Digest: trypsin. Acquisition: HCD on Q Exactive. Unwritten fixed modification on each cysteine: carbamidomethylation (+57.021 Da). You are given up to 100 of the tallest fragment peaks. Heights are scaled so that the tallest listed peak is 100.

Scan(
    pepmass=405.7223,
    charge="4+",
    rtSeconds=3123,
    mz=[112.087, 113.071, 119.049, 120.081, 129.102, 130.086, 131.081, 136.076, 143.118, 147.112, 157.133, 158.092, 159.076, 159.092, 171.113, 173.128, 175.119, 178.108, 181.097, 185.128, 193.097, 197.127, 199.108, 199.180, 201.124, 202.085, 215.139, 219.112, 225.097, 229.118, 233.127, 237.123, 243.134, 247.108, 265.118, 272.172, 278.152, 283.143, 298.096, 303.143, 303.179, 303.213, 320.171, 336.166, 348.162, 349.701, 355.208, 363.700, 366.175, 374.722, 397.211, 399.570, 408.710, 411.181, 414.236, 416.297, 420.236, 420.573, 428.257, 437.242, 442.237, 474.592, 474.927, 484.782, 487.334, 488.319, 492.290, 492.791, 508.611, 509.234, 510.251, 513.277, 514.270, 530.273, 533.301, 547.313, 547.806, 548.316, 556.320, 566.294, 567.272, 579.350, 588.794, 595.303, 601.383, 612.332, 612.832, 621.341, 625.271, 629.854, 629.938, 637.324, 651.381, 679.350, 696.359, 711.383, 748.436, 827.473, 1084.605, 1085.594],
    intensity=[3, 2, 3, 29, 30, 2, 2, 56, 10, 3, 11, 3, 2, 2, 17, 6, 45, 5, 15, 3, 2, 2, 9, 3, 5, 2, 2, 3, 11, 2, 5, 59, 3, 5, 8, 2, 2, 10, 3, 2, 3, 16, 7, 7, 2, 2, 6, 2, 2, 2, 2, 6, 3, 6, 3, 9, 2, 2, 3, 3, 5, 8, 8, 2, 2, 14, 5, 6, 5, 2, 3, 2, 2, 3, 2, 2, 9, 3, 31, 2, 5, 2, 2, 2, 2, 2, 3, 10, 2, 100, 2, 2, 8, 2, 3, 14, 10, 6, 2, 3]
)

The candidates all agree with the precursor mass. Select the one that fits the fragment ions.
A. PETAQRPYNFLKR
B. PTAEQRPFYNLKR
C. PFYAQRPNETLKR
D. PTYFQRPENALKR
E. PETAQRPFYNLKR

Answer: D, PTYFQRPENALKR. Counting the matched b and y ions gives 4 for A, 7 for B, 3 for C, 17 for D and 4 for E.

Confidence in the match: 99%
Peaks accounted for: 112.087 imm(R-NH3); 120.081 imm(F); 136.076 imm(Y); 157.133 internal-AL-CO; 158.092 y(1)-NH3; 171.113 a(2); 175.119 y(1); 181.097 b(2)-H2O; 185.128 internal-AL; 199.108 b(2); 237.123 internal-TY-CO; 247.108 internal-TY-H2O; 265.118 internal-TY; 303.213 y(2); 414.236 y(7)²⁺; 416.297 y(3); 420.236 y(10)³⁺; 420.573 y(10)³⁺ iso1; 474.592 y(11)³⁺; 474.927 y(11)³⁺ iso1; 487.334 y(4); 492.290 y(8)²⁺; 492.791 y(8)²⁺ iso1; 509.234 b(4); 510.251 b(8)²⁺; 547.313 y(9)-H2O²⁺; 547.806 y(9)-NH3²⁺; 556.320 y(9)²⁺; 567.272 b(9)²⁺; 601.383 y(5); 621.341 y(10)-NH3²⁺; 629.854 y(10)²⁺; 711.383 y(11)²⁺; 827.473 y(7)